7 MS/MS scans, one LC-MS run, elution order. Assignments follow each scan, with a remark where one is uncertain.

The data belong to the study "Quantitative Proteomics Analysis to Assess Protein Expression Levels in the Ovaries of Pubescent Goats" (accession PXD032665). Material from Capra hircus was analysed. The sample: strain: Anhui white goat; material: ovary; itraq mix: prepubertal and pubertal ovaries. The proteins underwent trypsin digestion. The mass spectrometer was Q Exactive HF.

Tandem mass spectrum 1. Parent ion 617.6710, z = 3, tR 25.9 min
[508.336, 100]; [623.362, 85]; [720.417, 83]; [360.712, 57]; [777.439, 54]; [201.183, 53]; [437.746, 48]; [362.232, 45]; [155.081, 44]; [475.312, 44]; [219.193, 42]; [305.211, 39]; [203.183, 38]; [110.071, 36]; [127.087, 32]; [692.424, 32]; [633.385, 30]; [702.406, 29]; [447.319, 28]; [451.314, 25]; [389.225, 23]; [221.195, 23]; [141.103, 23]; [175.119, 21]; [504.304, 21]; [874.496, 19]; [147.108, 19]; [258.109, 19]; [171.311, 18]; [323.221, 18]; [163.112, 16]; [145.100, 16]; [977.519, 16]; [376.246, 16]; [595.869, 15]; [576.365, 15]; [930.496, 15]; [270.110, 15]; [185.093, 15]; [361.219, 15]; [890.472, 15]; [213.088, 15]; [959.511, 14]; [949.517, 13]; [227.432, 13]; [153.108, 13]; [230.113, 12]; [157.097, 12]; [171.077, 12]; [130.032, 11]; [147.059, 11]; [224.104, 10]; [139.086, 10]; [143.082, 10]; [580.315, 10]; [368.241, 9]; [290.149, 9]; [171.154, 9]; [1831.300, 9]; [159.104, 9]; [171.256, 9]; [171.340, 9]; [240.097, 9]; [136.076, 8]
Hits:
- [iTRAQ8plex]-GLTGSP[Oxidation]GSPGPDGK[iTRAQ8plex] [0.70]
What each peak is:
m/z 508.34: y(2)
m/z 623.36: y(3)
m/z 720.42: b(5)
m/z 360.71: y(4)(2+)
m/z 777.44: y(5)
m/z 437.75: y(6)(2+)
m/z 362.23: b(1)
m/z 155.08: int(PG)
m/z 475.31: b(2)
m/z 305.21: whole tag
m/z 127.09: int(PG-CO)
m/z 692.42: a(5)
m/z 633.39: b(4)
m/z 702.41: b(5)-H2O
m/z 447.32: a(2)
m/z 451.31: y(1)
m/z 389.23: y(5)(2+)
m/z 874.50: y(6)
m/z 258.11: int(GSP[Oxidation])
m/z 977.52: b(8)
m/z 576.37: b(3)
m/z 270.11: int(GPD)
m/z 185.09: int(SP)
m/z 890.47: b(7)
m/z 213.09: int(PD)
m/z 959.51: b(8)-H2O
m/z 949.52: a(8)
m/z 157.10: int(SP-CO)
m/z 171.08: int(P[Oxidation]G)
m/z 143.08: int(P[Oxidation]G-CO)
m/z 240.10: int(GSP[Oxidation]-H2O)

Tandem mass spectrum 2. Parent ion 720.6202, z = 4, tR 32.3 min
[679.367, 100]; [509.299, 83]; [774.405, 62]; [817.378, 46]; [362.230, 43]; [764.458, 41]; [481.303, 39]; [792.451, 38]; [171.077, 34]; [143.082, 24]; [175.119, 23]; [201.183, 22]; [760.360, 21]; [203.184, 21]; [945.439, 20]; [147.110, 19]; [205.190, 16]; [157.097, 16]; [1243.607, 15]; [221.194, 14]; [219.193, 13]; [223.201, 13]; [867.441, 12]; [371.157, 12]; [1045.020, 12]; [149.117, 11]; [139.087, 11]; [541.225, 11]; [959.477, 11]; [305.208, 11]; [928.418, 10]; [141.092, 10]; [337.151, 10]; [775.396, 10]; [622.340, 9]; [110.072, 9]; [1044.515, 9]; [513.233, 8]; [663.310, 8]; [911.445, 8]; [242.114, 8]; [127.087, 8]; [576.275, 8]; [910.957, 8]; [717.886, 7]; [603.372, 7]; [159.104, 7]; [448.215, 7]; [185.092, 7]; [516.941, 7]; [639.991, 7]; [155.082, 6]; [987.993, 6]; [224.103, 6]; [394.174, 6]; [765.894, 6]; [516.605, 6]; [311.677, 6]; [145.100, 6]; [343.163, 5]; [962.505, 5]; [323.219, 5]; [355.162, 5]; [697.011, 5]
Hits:
- [iTRAQ8plex]-GFP[Oxidation]GLP[Oxidation]GPSGEP[Oxidation]GK[iTRAQ8plex]QGPSGASGER [0.90]
Matched intensity: 74%
What each peak is:
m/z 679.37: b(4)
m/z 509.30: b(2)
m/z 774.41: y(13)(2+)
m/z 817.38: y(9)
m/z 362.23: b(1)
m/z 764.46: a(5)
m/z 481.30: a(2)
m/z 792.45: b(5)
m/z 171.08: int(P[Oxidation]G)
m/z 143.08: int(P[Oxidation]G-CO)
m/z 175.12: y(1)
m/z 760.36: y(8)
m/z 945.44: y(10)
m/z 157.10: int(PS-CO)
m/z 867.44: y(15)(2+)
m/z 371.16: int(PSGE)
m/z 1045.02: y(19)(2+)+i
m/z 541.23: int(P[Oxidation]GPSGE)
m/z 959.48: y(17)(2+)
m/z 928.42: y(10)-NH3
m/z 622.34: b(3)
m/z 1044.52: y(19)(2+)
m/z 663.31: y(7)
m/z 242.11: int(GPS)
m/z 127.09: int(GP-CO)
m/z 576.28: y(6)
m/z 910.96: y(16)(2+)
m/z 717.89: y(12)(2+)
m/z 448.22: y(4)
m/z 185.09: int(PS)
m/z 516.94: y(13)(3+)+i
m/z 639.99: y(17)(3+)
m/z 155.08: int(GP)
m/z 987.99: y(18)(2+)
m/z 224.10: int(GPS-H2O)
m/z 765.89: y(13)-NH3(2+)
m/z 516.61: y(13)(3+)
m/z 355.16: int(P[Oxidation]GPS)

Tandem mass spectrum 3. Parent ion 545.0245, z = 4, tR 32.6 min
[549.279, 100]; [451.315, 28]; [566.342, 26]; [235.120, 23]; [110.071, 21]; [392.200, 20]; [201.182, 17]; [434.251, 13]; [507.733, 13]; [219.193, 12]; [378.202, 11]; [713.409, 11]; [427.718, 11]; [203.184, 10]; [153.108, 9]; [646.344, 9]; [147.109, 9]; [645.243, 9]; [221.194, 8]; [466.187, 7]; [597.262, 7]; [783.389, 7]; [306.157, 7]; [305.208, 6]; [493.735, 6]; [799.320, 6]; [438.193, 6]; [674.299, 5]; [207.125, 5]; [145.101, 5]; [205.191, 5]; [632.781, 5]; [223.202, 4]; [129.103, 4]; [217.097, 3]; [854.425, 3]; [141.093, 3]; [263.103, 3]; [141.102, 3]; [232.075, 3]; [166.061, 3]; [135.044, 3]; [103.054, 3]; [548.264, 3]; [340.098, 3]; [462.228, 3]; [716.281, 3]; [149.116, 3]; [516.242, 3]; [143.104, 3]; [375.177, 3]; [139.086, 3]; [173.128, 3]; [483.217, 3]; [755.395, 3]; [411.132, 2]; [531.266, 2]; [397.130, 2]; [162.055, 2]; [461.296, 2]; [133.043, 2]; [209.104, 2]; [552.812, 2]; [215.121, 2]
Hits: no peptide assigned

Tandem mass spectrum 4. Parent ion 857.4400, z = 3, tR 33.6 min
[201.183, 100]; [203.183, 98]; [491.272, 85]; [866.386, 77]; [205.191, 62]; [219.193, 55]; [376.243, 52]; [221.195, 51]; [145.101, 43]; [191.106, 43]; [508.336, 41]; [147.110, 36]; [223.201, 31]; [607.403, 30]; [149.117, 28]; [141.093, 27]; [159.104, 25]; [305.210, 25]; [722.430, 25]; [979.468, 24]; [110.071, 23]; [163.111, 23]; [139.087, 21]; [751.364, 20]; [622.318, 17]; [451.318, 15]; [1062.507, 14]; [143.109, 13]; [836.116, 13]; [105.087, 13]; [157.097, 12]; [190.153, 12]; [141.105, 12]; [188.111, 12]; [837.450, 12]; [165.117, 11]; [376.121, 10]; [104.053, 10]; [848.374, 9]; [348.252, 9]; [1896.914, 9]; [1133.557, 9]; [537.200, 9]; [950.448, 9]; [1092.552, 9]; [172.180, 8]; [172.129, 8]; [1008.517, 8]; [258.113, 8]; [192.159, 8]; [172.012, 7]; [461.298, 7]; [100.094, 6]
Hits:
- [iTRAQ8plex]-ADMEDLM[Oxidation]SSK[iTRAQ8plex]DDVGK[iTRAQ8plex] selected as M+1 [0.99]
Matched intensity: 35%
What each peak is:
m/z 491.27: b(2)
m/z 866.39: b(5)
m/z 376.24: b(1)
m/z 508.34: y(2)
m/z 607.40: y(3)
m/z 305.21: whole tag
m/z 722.43: y(4)
m/z 979.47: b(6)
m/z 751.36: b(4)
m/z 622.32: b(3)
m/z 451.32: y(1)
m/z 1062.51: b(7)-CH4SO
m/z 837.45: y(5)
m/z 104.05: imm. M
m/z 848.37: b(5)-H2O
m/z 348.25: a(1)

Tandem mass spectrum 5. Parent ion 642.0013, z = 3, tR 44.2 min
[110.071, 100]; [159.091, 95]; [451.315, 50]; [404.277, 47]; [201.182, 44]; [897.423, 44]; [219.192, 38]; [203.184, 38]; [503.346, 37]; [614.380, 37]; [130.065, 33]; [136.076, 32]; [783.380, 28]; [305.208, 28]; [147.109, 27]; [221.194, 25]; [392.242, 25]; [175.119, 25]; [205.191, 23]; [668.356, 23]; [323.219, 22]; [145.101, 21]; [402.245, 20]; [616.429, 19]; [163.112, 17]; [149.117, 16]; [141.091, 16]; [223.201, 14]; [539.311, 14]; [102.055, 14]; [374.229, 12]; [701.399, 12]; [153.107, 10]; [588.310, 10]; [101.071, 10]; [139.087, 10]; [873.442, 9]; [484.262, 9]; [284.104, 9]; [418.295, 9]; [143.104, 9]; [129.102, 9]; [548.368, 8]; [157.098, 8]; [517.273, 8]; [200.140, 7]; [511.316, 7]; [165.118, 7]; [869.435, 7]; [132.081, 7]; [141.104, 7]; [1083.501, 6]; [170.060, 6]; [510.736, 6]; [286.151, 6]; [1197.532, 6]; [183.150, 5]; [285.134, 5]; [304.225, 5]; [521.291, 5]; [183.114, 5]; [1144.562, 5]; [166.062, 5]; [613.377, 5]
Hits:
- [iTRAQ8plex]-SFEN[Deamidated]NWNIYK[iTRAQ8plex] [0.95]
Matched intensity: 31%
What each peak is:
m/z 159.09: imm. W
m/z 451.32: y(1)
m/z 897.42: b(5)
m/z 614.38: y(2)
m/z 136.08: imm. Y
m/z 783.38: b(4)
m/z 392.24: b(1)
m/z 668.36: b(3)
m/z 539.31: b(2)
m/z 102.06: imm. E
m/z 511.32: a(2)
m/z 1083.50: b(6)

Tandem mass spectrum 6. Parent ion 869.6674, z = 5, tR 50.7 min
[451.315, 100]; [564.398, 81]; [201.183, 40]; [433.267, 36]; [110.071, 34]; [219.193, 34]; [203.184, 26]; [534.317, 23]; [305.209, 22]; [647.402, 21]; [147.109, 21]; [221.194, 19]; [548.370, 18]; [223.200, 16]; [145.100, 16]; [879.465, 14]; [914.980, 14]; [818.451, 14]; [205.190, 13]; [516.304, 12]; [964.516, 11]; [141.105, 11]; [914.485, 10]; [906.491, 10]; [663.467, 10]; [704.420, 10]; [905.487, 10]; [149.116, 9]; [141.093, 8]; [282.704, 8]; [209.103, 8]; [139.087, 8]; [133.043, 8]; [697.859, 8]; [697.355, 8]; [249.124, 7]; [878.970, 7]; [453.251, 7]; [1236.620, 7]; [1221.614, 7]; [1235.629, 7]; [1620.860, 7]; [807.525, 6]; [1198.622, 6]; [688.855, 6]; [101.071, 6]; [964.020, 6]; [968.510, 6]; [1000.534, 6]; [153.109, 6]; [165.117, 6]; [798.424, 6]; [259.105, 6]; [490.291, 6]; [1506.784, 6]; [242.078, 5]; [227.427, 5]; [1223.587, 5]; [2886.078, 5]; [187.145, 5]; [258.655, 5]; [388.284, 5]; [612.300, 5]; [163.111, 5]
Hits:
- [iTRAQ8plex]-QTIGNSC[Carbamidomethyl]GTIGLIHAVANN[Deamidated]QDK[iTRAQ8plex]LEFEDGSVLK[iTRAQ8plex] selected as M+2 [0.30]
- [iTRAQ8plex]-QTIGNSC[Carbamidomethyl]GTIGLIHAVAN[Deamidated]NQDK[iTRAQ8plex]LEFEDGSVLK[iTRAQ8plex] selected as M+2 [0.30]
- [iTRAQ8plex]-QTIGNSC[Carbamidomethyl]GTIGLIHAVANNQDK[iTRAQ8plex]LEFEDGSVLK[iTRAQ8plex] selected as M+3 [0.15]
- [iTRAQ8plex]-QTIGNSC[Carbamidomethyl]GTIGLIHAVANNQ[Deamidated]DK[iTRAQ8plex]LEFEDGSVLK[iTRAQ8plex] selected as M+2 [0.10]
The extra dalton could be deamidation or an isotope peak.
What each peak is for the first candidate:
m/z 451.32: y(1)
m/z 564.40: y(2)
m/z 433.27: b(1)
m/z 110.07: imm. H
m/z 534.32: b(2)
m/z 305.21: whole tag
m/z 647.40: b(3)
m/z 879.47: b(14)(2+)+i
m/z 914.98: b(15)(2+)+i
m/z 516.30: b(2)-H2O
m/z 964.52: b(16)(2+)+i
m/z 914.49: b(15)(2+)
m/z 906.49: b(6)+i
m/z 663.47: y(3)
m/z 704.42: b(4)
m/z 905.49: b(6)
m/z 282.70: y(2)(2+)
m/z 209.10: int(HA)
m/z 133.04: imm. C(cam)
m/z 878.97: b(14)(2+)
m/z 1235.63: b(21)(2+)
m/z 807.53: y(5)
m/z 101.07: imm. Q
m/z 964.02: b(16)(2+)
m/z 259.11: int(GNS)
m/z 1506.78: b(12)
m/z 1223.59: b(9)

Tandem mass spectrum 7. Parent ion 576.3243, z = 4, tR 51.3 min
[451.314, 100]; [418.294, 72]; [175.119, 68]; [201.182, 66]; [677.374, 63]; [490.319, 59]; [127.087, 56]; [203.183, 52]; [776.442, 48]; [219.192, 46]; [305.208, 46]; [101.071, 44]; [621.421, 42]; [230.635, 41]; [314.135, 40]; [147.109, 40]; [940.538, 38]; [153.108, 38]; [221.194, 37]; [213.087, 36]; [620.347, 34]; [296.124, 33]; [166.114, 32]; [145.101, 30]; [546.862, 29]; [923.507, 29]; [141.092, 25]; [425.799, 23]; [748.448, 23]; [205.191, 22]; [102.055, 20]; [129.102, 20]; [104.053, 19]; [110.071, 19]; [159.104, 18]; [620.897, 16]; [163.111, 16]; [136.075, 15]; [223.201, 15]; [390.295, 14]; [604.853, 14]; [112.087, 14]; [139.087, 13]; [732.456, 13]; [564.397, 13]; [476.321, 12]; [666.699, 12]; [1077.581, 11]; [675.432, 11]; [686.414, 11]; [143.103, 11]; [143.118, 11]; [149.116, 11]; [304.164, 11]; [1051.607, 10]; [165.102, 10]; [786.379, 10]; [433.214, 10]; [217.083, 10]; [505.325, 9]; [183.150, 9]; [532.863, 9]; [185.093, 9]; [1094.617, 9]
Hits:
- [iTRAQ8plex]-LK[iTRAQ8plex]EIFMQVEDERR selected as M+1 [0.95]
Matched intensity: 29%
What each peak is:
m/z 418.29: b(1)
m/z 175.12: y(1)
m/z 490.32: b(3)(2+)
m/z 305.21: whole tag
m/z 101.07: imm. Q
m/z 230.64: y(3)(2+)
m/z 166.11: y(2)(2+)
m/z 546.86: b(4)(2+)
m/z 425.80: b(2)(2+)
m/z 102.06: imm. E
m/z 104.05: imm. M
m/z 390.30: a(1)
m/z 112.09: imm. R-NH3
m/z 675.43: int(K[iTRAQ8plex]EI)
m/z 786.38: y(6)-NH3